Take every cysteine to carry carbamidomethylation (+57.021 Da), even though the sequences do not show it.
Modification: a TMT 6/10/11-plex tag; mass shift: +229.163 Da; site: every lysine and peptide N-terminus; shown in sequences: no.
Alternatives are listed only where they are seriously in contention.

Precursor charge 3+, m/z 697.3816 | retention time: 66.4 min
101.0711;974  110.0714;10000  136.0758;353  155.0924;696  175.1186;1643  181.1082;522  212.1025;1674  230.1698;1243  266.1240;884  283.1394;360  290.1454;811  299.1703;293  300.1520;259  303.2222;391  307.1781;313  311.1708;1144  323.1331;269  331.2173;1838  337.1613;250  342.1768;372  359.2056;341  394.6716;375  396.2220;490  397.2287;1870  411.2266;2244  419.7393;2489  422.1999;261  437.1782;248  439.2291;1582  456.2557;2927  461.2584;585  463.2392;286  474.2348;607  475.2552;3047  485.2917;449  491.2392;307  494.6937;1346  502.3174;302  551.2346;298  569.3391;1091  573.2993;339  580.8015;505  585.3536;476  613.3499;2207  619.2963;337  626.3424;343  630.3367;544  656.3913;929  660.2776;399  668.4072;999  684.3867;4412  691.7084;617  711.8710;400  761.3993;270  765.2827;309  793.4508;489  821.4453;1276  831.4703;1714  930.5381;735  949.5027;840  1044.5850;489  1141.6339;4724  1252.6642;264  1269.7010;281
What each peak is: y1 = 175.1186, y3 = 359.2056, y4 = 456.2557, y5 = 569.3391, y6 = 668.4072, y7 = 831.4703, y8 = 930.5381, y9 = 1044.5850, y10 = 1141.6339, y11 = 1269.7010, b1 = 331.2173, b3 = 485.2917, b4 = 613.3499, b5 = 684.3867, b6 = 821.4453, b6^2 = 411.2266, b7 = 949.5027, b7^2 = 475.2552, b9^2 = 580.8015, b10^2 = 630.3367, b11^2 = 711.8710, b12^2 = 761.3993, y3-NH3 = 342.1768, y4-NH3 = 439.2291, y11-NH3 = 1252.6642, y11-H2O^2 = 626.3424, a1 = 303.2222, a4 = 585.3536, a5 = 656.3913, a6 = 793.4508, precursor-NH3^3 = 691.7084, internal PN = 212.1025, internal HQ = 266.1240, internal PGQ = 283.1394, internal PNV = 311.1708, internal QAH = 337.1613, internal PNVY = 474.2348, internal PNVYV = 573.2993, internal PGQAHQ = 619.2963, Q immonium = 101.0711, H immonium = 110.0714, Y immonium = 136.0758, tag ion = 230.1698
Likeliest peptide: TPGQAHQPNVYVLPPSR, 99%
Modifications: only the fixed ones
Formula: C91[13C]4H149N26[15N]O26
Theoretical neutral mass: 2089.1272 Da
Mass error: -2.0 ppm
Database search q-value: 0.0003
Observed mass: 2089.123 Da
Stretches of unproven order: P2-G3, P15-S16

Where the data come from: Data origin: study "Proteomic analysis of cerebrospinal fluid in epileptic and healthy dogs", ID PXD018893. The sample originates from Canis lupus familiaris. Cerebrospinal fluid proteomes of healthy dogs, dogs with idiopathic epilepsy with or without antiepileptic medication, and dogs with seizures due to structural brain abnormalities were compared. Individual samples were TMT-labelled and multiplexed with a pooled internal standard. Sample conditions: material: cerebrospinal fluid. The proteins underwent trypsin digestion. MS used: Q Exactive Plus.